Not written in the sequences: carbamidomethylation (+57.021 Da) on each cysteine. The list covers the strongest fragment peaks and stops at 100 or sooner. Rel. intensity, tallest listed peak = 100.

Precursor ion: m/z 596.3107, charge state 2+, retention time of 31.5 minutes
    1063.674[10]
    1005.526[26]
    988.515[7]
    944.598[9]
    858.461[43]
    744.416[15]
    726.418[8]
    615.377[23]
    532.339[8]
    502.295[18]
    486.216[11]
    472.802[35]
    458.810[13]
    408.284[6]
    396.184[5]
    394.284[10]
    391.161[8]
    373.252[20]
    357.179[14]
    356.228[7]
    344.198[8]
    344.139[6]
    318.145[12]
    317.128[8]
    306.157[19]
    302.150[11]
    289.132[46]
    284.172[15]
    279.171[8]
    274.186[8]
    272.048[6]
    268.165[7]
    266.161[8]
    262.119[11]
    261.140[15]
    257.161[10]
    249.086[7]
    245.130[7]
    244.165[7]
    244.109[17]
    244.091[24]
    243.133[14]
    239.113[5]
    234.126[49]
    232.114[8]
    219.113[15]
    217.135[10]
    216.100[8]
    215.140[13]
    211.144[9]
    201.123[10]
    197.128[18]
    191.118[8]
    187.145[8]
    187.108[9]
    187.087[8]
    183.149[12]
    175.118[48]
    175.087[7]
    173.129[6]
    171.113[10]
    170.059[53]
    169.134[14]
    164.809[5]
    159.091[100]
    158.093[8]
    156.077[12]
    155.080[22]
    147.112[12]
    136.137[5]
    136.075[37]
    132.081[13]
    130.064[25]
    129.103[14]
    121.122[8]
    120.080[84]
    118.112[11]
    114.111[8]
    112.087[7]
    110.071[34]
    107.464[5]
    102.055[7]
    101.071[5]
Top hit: WFNELEVVR
Probability correct: 0.99
Monoisotopic mass: 1190.6084 Da; Precursor error: -1.3 ppm; Measured neutral mass: 1190.607 Da
Peak identities: immonium W 159.091 | immonium F 120.080 | y1 175.118 | y7 858.461 | y8 1005.526 | y5 615.377 | y3 373.252 | a2 306.157 | y4 502.295 | y6 744.416 | y4-NH3^2 243.133 | int. NELE 486.216 | y2-NH3 257.161 | y2 274.186 | y6-H2O 726.418 | y1-NH3 158.093 | y3-NH3 356.228 | immonium R-NH3 112.087 | immonium E 102.055

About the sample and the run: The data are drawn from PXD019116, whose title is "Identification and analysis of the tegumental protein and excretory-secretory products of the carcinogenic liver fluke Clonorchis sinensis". Species listed for the study: Rattus norvegicus and Clonorchis sinensis. Experimental condition: time: adult stage. Proteolysis: trypsin. The mass spectrometer was LTQ Orbitrap Elite.